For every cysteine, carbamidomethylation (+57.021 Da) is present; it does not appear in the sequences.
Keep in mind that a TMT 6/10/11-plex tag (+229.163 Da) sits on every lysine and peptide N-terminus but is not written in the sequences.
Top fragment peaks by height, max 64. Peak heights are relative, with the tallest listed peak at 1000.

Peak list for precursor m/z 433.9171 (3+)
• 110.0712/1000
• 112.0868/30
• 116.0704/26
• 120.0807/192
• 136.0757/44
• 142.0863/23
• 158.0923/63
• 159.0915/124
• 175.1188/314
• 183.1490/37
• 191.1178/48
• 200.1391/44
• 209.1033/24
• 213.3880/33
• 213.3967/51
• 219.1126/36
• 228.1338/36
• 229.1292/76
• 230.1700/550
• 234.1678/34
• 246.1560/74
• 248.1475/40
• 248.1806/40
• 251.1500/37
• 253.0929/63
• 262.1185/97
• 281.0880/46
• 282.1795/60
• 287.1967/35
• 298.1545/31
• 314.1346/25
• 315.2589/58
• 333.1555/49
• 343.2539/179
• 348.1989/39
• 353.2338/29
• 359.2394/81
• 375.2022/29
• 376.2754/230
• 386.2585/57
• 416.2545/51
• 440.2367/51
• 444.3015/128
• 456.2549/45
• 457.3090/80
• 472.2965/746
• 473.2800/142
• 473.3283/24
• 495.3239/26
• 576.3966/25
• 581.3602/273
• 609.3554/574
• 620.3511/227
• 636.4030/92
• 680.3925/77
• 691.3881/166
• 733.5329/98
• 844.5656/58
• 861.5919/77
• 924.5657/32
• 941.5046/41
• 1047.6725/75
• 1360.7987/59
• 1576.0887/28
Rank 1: LEHAFNIAR
Confidence: confident
Calculated monoisotopic mass: 1298.7298 Da
Intensity explained: 74%
Cleavages seen: 8 of 8
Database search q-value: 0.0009
From protein: Dystrophin (DMD, P11532)
Residues: 196-204
Taxon: Homo sapiens
Neutral mass: 1298.729 Da
Peak annotations:
imm. H: 110.07
b2: 472.30
b3: 609.36
tag ion: 230.17
y1: 175.12
a3: 581.36
y5: 620.35
imm. F: 120.08
b1: 343.25
y6: 691.39
y4: 473.28
a2: 444.30
internal FN: 262.12
y3: 359.24
b4: 680.39
y2-NH3: 229.13
y2: 246.16
y1-NH3: 158.09
a1: 315.26
internal AFN: 333.16
internal AF-CO: 191.12
y4-NH3: 456.25
internal NI-CO: 200.14
b6: 941.50
internal NI: 228.13
internal AF: 219.11
imm. R-NH3: 112.09
internal FNI: 375.20
internal HA: 209.10

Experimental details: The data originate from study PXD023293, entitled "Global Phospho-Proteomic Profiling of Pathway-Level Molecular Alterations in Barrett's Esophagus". Biological source: Homo sapiens. Sample conditions: material: esophageal biopsy; multiplexed: Barrett's esophagus, paired adjacent normal and non-Barrett's control biopsies. The enzyme used for digestion was trypsin. Instrument: Q Exactive HF-X. Fragment m/z values are singly charged equivalents where a charge could be assigned, and as recorded otherwise.